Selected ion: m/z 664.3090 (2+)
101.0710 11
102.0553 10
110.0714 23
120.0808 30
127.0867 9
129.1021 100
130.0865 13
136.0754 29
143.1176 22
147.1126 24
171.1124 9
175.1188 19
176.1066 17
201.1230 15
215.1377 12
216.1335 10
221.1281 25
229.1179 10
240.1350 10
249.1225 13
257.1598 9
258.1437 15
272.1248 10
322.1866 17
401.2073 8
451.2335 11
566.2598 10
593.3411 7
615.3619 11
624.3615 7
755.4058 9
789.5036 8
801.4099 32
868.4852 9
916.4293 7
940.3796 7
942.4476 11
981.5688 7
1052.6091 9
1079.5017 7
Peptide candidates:
1. FTYDPASDANVK (90%)
Modified residues: none
Bonds covered: 4 of 11
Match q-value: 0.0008
Protein: Ubiquitin carboxyl-terminal hydrolase 7 (DPMN_030970, A0A9D4M012)
Precursor neutral mass: 1326.603 Da
Residues whose order the peaks leave open: F1-T2, P5-V11
Interpreted peaks: 129.1021 is y1-H2O, 801.4099 is y8, 120.0808 is F immonium, 136.0754 is Y immonium, 221.1281 is a2, 147.1126 is y1, 130.0865 is y1-NH3, 249.1225 is b2, 401.2073 is y8^2, 916.4293 is y9, 1079.5017 is y10

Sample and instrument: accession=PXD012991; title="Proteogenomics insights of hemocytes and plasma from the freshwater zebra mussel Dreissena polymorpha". Taxonomy: Dreissena polymorpha. Digestion protease: trypsin. Spectra were acquired on Q Exactive.